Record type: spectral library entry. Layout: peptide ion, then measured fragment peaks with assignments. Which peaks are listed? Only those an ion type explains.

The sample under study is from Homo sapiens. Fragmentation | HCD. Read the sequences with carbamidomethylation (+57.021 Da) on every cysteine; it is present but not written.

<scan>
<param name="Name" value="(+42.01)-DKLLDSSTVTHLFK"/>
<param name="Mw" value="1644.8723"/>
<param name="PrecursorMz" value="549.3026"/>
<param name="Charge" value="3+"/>
<mz_array>110.072 120.081 129.102 130.086 147.113 173.129 201.123 229.119 239.115 251.150 272.666 294.181 323.189 338.182 352.198 372.725 407.266 423.248 442.726 451.267 466.764 499.265 510.282 543.297 543.633 544.324 611.313 620.319 645.372 676.863 696.366 714.378 744.440 783.399 801.408 845.487 884.445 902.458 932.525 1001.531 1019.551 1084.566 1102.576</mz_array>
<intensity_array>22 11 21 16 23 15 6 6 16 13 8 25 14 10 28 10 22 10 8 7 7 11 6 7 8 30 11 16 100 10 26 49 57 38 34 35 29 38 9 8 6 7 16</intensity_array>
<assignment>"Imm-H" "Imm-F" "y1-H2O" "y1-NH3" "y1" "internal-TV-CO" "internal-TV" "internal-LD" "internal-TH" "internal-HL" "y4^2+" "y2" "y5^2+" "internal-VTH" "internal-THL" "y6^2+" "y3" "y7^2+" "b8-H2O^2+" "internal-VTHL" "y8^2+" "internal-THLF" "y9^2+" "precursor-H2O^3+" "precursor-NH3^3+" "y4" "b11-H2O^2+" "b11^2+" "y5" "b12^2+" "b6-H2O" "b6" "y6" "b7-H2O" "b7" "y7" "b8-H2O" "b8" "y8" "b9" "y9" "b10-H2O" "b10"</assignment>
</scan>
Confidence: 90%

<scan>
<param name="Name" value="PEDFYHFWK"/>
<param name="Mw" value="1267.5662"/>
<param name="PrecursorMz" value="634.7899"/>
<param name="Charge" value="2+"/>
<mz_array>110.071 120.081 129.102 130.086 136.076 147.113 159.092 199.107 227.102 273.135 285.136 301.128 333.192 334.156 342.130 395.160 480.258 489.197 563.222 617.322 789.323 927.436 936.382 1042.475 1171.529</mz_array>
<intensity_array>40 50 25 12 84 22 12 100 44 14 13 11 46 14 68 16 46 12 16 22 24 22 23 61 53</intensity_array>
<assignment>"Imm-H" "Imm-F" "y1-H2O" "y1-NH3" "Imm-Y" "y1" "Imm-W" "a2" "b2" "internal-YH-CO" "internal-HF" "internal-YH" "y2" "internal-FW" "b3" "b6^2+" "y3" "b4" "internal-DFYH" "y4" "b6" "y6" "b7" "y7" "y8"</assignment>
</scan>
Confidence: 99%

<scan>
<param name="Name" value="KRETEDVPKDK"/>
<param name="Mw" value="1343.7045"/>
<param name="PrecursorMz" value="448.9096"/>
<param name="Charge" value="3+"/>
<mz_array>102.055 129.102 130.086 147.113 187.108 226.155 235.142 244.148 262.139 268.177 293.682 322.671 341.182 371.180 371.673 380.185 390.235 429.719 442.906 443.236 469.279 487.288 586.358 590.799 599.805 600.308 608.812 627.309 644.337 701.384 741.353 742.339 759.364 830.440 841.406 858.432</mz_array>
<intensity_array>5 45 15 18 8 26 5 24 24 4 8 5 18 6 23 48 8 11 15 25 14 100 8 5 10 10 13 5 13 8 6 32 72 5 6 21</intensity_array>
<assignment>"Imm-E" "y1-H2O" "y1-NH3" "y1" "y3-NH3^2+" "internal-PK" "y4-H2O^2+" "y4^2+" "y2" "b2-NH3" "y5^2+" "b5^2+" "internal-PKD" "b6-H2O^2+" "b6-NH3^2+" "b6^2+" "y3" "b7^2+" "precursor-H2O^3+" "precursor-NH3^3+" "y4-H2O" "y4" "y5" "b10-H2O^2+" "b10^2+" "b10^2+ isotope" "y10^2+" "b5-NH3" "b5" "y6" "b6-H2O" "b6-NH3" "b6" "a7" "b7-NH3" "b7"</assignment>
</scan>
Confidence: 99%

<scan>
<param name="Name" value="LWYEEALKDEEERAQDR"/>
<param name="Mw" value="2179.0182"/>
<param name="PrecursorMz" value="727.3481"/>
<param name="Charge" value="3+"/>
<mz_array>136.076 159.092 175.119 265.119 272.176 290.146 293.114 300.172 350.147 387.697 452.218 507.733 516.741 574.252 627.625 638.302 689.654 694.839 721.360 730.361 794.884 850.397 859.404 859.907 940.936 1033.975</mz_array>
<intensity_array>12 11 19 2 30 2 4 34 2 3 2 2 12 3 13 9 13 9 2 21 25 8 28 40 100 11</intensity_array>
<assignment>"Imm-Y" "Imm-W" "y1" "internal-YE-CO" "a2" "y2" "internal-YE" "b2" "internal-WY" "y6^2+" "y7^2+" "y8-H2O^2+" "y8^2+" "y9^2+" "y15^3+" "y10^2+" "y16^3+" "y11^2+" "y12-H2O^2+" "y12^2+" "y13^2+" "y14-H2O^2+" "y14^2+" "y14^2+ isotope" "y15^2+" "y16^2+"</assignment>
</scan>
Confidence: 99%

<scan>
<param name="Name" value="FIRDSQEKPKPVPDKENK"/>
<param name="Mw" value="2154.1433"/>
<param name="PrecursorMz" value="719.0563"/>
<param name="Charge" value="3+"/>
<mz_array>120.081 129.102 147.113 197.129 226.155 233.165 261.156 390.198 518.296 532.290 551.291 567.324 567.823 576.326 615.336 632.341 712.367 713.054 713.388 730.372 747.381 819.435 848.431 876.423 883.486 883.983 909.476 926.496 939.008 948.007 1004.518 1151.643 1229.662</mz_array>
<intensity_array>14 100 11 6 52 6 26 12 16 7 14 9 9 16 51 6 7 34 86 38 10 30 8 33 8 14 9 72 12 24 72 19 8</intensity_array>
<assignment>"Imm-F" "y1-H2O" "y1" "internal-PV" "internal-KP" "a2" "b2" "y3" "y4" "b4" "b9^2+" "y10-H2O^2+" "y10-H2O^2+ isotope" "y10^2+" "b10^2+" "y16^3+" "y6-H2O" "precursor-H2O^3+" "b12^2+" "y6" "b6" "b14^2+" "a7" "b7" "b15^2+" "b15^2+ isotope" "y8-NH3" "y8" "b16-H2O^2+" "b16^2+" "b8" "y10" "b10"</assignment>
</scan>
Confidence: 99%